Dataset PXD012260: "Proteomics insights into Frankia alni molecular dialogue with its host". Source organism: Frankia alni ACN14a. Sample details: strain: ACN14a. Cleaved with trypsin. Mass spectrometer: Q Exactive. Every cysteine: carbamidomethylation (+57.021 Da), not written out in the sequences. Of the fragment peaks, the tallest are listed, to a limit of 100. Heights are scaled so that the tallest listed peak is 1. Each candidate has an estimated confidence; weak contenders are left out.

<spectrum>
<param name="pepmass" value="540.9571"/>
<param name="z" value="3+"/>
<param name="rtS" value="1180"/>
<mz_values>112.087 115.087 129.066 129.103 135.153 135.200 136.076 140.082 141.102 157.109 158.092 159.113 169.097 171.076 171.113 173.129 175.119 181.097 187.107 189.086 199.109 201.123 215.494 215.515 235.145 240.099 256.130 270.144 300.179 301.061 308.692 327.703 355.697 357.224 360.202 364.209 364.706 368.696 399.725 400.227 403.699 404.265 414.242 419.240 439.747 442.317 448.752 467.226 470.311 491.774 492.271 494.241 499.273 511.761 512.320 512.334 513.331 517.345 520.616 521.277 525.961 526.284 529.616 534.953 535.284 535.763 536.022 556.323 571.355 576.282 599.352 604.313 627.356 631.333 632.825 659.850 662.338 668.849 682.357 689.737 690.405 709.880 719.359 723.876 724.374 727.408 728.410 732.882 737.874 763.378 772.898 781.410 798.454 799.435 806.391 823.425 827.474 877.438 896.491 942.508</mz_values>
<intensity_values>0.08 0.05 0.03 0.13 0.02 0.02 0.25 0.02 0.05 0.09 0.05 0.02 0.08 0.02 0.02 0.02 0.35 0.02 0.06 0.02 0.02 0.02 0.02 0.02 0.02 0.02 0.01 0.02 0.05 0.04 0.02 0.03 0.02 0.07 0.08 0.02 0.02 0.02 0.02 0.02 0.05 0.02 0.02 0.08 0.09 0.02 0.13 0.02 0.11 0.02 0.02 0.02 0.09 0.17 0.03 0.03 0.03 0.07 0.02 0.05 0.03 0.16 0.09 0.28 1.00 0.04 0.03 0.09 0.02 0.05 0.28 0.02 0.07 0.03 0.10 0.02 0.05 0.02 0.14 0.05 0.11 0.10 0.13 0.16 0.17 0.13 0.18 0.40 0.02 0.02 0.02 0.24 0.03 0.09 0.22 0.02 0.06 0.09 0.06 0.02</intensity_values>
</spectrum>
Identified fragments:
  175.119 y(1)
  360.202 y(3)
  368.696 y(6)^2
  823.425 y(7)
  511.761 y(9)^2
  576.282 y(10)^2
  632.825 y(11)^2
  682.357 y(12)^2
  732.882 y(13)^2
  357.224 b(3)
  470.311 b(4)
  599.352 b(5)
  300.179 b(5)^2
  727.408 b(6)
  364.209 b(6)^2
  798.454 b(7)
  399.725 b(7)^2
  942.508 b(9)
  631.333 b(11)^2
  659.850 b(12)^2
  723.876 b(13)^2
  157.109 y(1)-H2O
  158.092 y(1)-NH3
  499.273 y(4)-NH3
  662.338 y(5)-NH3
  719.359 y(6)-NH3
  806.391 y(7)-NH3
  403.699 y(7)-NH3^2
  877.438 y(8)-NH3
  724.374 y(13)-NH3^2
  355.697 b(6)-NH3^2
  781.410 b(7)-NH3
  442.317 a(4)
  571.355 a(5)
  534.953 prec-H2O^3
  535.284 prec-NH3^3
  173.129 TV-CO internal
  201.123 TV internal
  112.087 Imm-R-NH3
  136.076 Imm-Y
Peptide: RTVLEQASGYRGQR
Posterior probability: 0.99
Error: +0.2 ppm; Matched intensity: 66%; Backbone bonds with an ion: 12 of 13; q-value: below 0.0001; From protein: Large ribosomal subunit protein bL20 (rplT, Q0RFA0); Protein positions: 15-28; Neutral mass: 1619.849 Da; Order not fixed by the main ion series: Y10-R11